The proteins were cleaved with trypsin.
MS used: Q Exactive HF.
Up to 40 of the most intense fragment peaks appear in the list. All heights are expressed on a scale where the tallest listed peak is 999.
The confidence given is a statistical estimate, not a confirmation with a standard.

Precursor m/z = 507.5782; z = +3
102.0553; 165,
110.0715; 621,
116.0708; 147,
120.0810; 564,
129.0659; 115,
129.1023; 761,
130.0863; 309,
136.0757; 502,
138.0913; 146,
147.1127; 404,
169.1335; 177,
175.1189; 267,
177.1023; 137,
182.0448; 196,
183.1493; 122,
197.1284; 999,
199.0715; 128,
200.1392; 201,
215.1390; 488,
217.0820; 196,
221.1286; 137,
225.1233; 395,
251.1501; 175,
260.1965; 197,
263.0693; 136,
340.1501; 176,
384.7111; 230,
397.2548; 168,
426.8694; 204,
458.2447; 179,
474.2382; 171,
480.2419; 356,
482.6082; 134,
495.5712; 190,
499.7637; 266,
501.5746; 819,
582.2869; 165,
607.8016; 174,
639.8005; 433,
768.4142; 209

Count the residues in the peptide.
It has 12 residues.

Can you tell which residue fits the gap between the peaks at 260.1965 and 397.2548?
The residue mass of histidine (H) is 137.0589, which matches the gap of 137.0583.

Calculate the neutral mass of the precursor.
A neutral mass of 1519.713 Da follows from (m/z − 1.00728) × 3.

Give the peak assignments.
{"147.11": "y1 +K", "260.20": "y2 +L", "397.25": "y3 +H", "768.41": "y6 +SFH", "384.71": "y6++", "458.24": "y7++ +F", "582.29": "y9++ +M[+15.9949]T", "639.80": "y10++ +D", "426.87": "y10+++", "129.10": "y1-H2O", "130.09": "y1-NH3", "499.76": "y8-H2O++", "607.80": "y10-CH4SO++", "225.12": "b2-H2O", "340.15": "b3-H2O", "102.06": "a1", "215.14": "a2", "501.57": "p-H2O+++", "251.15": "internal HL", "263.07": "internal DM[+15.9949]", "110.07": "H immonium", "120.08": "F immonium"}

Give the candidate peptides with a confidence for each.
ELDM[+15.9949]TFSFHHLK (secure, 99%)